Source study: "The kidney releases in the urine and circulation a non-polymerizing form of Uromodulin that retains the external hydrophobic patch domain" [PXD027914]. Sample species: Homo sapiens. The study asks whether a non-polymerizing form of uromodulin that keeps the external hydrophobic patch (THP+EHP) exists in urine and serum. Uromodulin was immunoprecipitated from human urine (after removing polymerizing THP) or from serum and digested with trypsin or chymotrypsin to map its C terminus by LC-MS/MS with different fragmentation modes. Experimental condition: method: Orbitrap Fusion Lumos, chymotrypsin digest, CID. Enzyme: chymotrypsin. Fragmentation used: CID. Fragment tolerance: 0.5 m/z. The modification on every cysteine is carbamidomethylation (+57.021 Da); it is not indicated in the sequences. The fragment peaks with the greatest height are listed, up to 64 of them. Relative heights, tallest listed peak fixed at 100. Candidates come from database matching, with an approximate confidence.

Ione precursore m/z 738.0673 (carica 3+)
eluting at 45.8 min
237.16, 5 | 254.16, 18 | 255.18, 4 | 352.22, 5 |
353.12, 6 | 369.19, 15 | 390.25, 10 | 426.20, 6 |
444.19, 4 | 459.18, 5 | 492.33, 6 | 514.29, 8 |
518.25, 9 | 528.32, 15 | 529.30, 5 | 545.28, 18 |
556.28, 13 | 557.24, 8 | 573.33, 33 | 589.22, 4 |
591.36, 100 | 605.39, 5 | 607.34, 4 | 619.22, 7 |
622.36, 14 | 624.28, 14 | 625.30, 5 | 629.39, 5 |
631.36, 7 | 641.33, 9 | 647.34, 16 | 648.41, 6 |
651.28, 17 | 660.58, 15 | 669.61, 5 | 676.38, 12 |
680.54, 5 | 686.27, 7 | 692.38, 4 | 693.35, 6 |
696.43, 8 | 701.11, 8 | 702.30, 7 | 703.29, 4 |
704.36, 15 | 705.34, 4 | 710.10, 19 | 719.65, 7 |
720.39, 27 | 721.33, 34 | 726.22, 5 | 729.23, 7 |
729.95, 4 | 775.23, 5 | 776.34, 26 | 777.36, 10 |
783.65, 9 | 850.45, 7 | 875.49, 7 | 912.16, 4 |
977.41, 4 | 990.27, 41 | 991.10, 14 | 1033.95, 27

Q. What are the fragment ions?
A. 390.25 [y3] | 514.29 [b5] | 518.25 [y4] | 629.39 [y5-H2O] | 647.34 [y5] | 648.41 [y5 isotope] | 660.58 [b13-H2O++ or b18+++] | 669.61 [b13++] | 710.10 [b14-H2O++] | 776.34 [y6] | 777.36 [y6 isotope] | 783.65 [b15++] | 875.49 [y7] | 912.16 [b17++] | 990.27 [b18++] | 1033.95 [b19++]

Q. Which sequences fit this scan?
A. LVTEAPSKPITVTVEEQRSQ
Posterior probability: 99%

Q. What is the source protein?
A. Basement membrane-specific heparan sulfate proteoglycan core protein (HSPG2, P98160), residues 1762 to 1781.

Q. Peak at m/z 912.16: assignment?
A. At m/z 912.16: b17++, corresponding to the first 17 residues (LVTEAPSKPITVTVEEQ), charge 2+.